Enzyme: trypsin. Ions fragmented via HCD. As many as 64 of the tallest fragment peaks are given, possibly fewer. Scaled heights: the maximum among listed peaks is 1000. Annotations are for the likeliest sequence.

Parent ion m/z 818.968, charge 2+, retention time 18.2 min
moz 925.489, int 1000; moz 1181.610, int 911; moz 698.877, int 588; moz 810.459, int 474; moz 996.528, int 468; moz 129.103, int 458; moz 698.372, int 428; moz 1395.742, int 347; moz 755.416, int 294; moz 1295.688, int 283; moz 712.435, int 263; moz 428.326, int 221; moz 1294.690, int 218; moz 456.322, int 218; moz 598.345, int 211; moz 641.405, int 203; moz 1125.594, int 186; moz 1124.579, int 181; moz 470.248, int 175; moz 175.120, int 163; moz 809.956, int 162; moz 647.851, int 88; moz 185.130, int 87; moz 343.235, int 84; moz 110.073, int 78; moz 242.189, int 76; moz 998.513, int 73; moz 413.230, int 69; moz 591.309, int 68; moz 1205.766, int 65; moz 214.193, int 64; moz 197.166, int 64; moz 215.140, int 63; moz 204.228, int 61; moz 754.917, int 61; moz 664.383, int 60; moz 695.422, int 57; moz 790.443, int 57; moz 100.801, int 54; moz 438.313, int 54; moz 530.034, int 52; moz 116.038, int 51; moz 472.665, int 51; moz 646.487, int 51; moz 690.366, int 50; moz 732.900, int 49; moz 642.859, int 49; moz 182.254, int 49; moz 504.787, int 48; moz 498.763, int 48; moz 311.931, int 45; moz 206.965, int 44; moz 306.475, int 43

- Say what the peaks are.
  925.489: y8 | 1181.610: y11 | 698.877: y13^2 13C | 810.459: precursor-NH3^2 | 996.528: y9 | 698.372: y13^2 | 1395.742: y13 | 1295.688: y12 13C | 712.435: b7 | 428.326: a4 | 1294.690: y12 | 456.322: b4 | 598.345: y5 | 641.405: b6 | 1124.579: y10 | 470.248: y4 | 175.120: y1 | 809.956: precursor-H2O^2 | 647.851: y12^2 | 343.235: b3 | 110.073: immonium H | 242.189: b2 | 413.230: y3 | 591.309: y11^2 | 214.193: a2 | 215.140: IT internal | 754.917: y14^2 | 695.422: b7-NH3 | 438.313: b4-H2O | 498.763: y9^2

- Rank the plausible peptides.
  KITIGQAPTEKGHTR
Probability: 0.99
Close rivals: none found

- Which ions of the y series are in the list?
  y1, y3, y4, y5, y8, y9, y10, y11, y12, y13 and y14.

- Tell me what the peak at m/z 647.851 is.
  m/z 647.851 is labelled y12^2, which refers to the last 12 residues (IGQAPTEKGHTR), charge 2+.

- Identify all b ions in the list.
  b2, b3, b4, b6 and b7.